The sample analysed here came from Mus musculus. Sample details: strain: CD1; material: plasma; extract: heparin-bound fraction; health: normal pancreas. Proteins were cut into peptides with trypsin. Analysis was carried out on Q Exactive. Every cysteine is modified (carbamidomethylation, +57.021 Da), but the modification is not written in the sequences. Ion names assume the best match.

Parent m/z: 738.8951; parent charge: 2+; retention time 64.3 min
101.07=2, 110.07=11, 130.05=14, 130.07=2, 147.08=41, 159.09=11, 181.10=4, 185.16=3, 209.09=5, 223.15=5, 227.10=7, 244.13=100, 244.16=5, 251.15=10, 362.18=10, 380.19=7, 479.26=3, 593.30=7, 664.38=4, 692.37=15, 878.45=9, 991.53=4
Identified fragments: 147.08 y1; 244.13 y2; 251.15 b2; 380.19 b3; 479.26 b4; 593.30 b5; 692.37 b6; 878.45 b7; 991.53 b8; 130.05 y1-NH3; 227.10 y2-NH3; 362.18 b3-H2O; 223.15 a2; 664.38 a6; 101.07 immonium Q; 110.07 immonium H; 159.09 immonium W
Proposed peptide: HLEVNVWIIEPQ (99%)
Modifications: none; Precursor error: -1.1 ppm; Matched intensity: 93%; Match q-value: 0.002; Source protein: Inter-alpha-trypsin inhibitor heavy chain H2 (Itih2, Q61703); Residues: 208-219; Residues whose order the peaks leave open: H1-L2, I9-E10